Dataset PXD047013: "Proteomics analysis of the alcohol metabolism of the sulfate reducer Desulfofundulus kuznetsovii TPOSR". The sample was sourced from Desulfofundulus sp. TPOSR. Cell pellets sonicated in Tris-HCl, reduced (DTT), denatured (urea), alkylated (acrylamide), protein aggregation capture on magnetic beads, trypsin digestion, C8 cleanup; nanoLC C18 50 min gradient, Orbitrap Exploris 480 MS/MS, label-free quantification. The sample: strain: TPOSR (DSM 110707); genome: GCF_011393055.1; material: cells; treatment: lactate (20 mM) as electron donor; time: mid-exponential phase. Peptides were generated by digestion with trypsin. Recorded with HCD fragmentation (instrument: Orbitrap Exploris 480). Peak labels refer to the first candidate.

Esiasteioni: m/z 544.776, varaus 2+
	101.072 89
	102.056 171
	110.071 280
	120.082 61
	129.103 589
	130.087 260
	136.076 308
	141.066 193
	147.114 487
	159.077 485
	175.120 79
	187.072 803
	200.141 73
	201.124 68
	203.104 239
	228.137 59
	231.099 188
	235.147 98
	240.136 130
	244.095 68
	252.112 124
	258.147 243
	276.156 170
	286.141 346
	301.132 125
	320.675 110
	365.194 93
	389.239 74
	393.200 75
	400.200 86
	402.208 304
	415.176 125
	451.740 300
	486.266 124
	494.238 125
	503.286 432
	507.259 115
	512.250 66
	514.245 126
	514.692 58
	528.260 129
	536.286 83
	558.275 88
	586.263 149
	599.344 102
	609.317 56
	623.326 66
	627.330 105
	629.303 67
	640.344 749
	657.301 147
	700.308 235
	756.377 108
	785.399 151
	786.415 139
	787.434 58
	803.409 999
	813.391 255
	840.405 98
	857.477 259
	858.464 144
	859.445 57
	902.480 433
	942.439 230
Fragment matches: 147.11 y1 +K, 276.16 y2 +E, 389.24 y3 +I, 503.29 y4 +N, 640.34 y5 +H, 320.68 y5++, 803.41 y6 +Y, 402.21 y6++, 902.48 y7 +V, 451.74 y7++, 187.07 b2 +GE, 286.14 b3 +V, 586.26 b5 +YH, 700.31 b6 +N, 813.39 b7 +I, 942.44 b8 +E, 129.10 y1-H2O, 130.09 y1-NH3, 785.40 y6-H2O, 393.20 y6-H2O++, 507.26 y8-H2O++, 159.08 a2, 258.15 a3, 200.14 int(NI-CO), 228.14 int(NI), 252.11 int(HN), 301.13 int(YH), 365.19 int(HNI), 400.20 int(VYH), 415.18 int(YHN), 494.24 int(HNIE), 514.25 int(VYHN), 528.26 int(YHNI), 102.06 imm E, 110.07 imm H, 136.08 imm Y
Candidates:
#1 GEVYHNIEK (prob. 0.99)
PTMs: none | Calculated mass: 1087.5298 Da | Intensity explained: 76% | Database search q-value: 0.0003 | Specificity: one end was not made by the enzyme